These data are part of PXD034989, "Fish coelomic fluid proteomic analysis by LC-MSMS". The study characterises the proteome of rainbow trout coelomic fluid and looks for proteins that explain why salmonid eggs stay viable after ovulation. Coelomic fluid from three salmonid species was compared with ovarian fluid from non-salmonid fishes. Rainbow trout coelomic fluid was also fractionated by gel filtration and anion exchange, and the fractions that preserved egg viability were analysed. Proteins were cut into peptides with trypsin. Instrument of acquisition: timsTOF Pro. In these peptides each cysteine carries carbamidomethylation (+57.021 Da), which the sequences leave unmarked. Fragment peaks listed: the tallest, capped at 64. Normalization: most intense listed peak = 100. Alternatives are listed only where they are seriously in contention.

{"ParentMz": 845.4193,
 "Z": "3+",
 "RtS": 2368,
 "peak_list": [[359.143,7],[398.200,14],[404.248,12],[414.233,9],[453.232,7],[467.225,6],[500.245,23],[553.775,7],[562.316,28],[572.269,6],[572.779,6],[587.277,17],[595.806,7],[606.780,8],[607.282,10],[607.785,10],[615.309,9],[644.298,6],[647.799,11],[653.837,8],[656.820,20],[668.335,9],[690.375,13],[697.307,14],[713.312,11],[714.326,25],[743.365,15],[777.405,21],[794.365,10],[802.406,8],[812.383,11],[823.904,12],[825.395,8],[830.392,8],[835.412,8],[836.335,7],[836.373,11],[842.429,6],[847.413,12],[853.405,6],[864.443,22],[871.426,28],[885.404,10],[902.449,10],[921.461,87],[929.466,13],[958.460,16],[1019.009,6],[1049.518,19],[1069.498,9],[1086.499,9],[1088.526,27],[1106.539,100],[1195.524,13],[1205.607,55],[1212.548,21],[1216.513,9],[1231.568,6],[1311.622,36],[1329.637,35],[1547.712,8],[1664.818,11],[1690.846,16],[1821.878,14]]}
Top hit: GQGSGISQGVSQGSVVGQGSSQGTSIGK [almost certain]
Modifications: none
Elemental formula: C101H172N34O42
Precursor error: -0.3 ppm
Backbone bonds with an ion: 14 of 27
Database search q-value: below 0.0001
Source protein: Fibroin heavy chain-like isoform X1 (LOC113111428, A0A6P6QF09)
Precursor neutral mass: 2533.236 Da
Ion assignments:
| m/z | ion |
|---|---|
| 1106.539 | y(12) |
| 921.461 | y(10) |
| 1205.607 | y(13) |
| 1311.622 | b(15)-H2O |
| 1329.637 | b(15) |
| 562.316 | y(6) |
| 871.426 | b(10) |
| 1088.526 | y(12)-H2O |
| 500.245 | b(6) |
| 864.443 | y(9) |
| 1212.548 | b(14)-H2O |
| 777.405 | y(8) |
| 1049.518 | y(11) |
| 587.277 | b(7) |
| 958.460 | b(11) |
| 690.375 | y(7) |
| 404.248 | y(4) |
| 847.413 | y(9)-NH3 |
| 823.904 | y(18)-NH3 2+ |
| 1086.499 | b(12) |
| 1069.498 | b(12)-NH3 |
| 553.775 | y(12) 2+ |
| 853.405 | b(10)-H2O |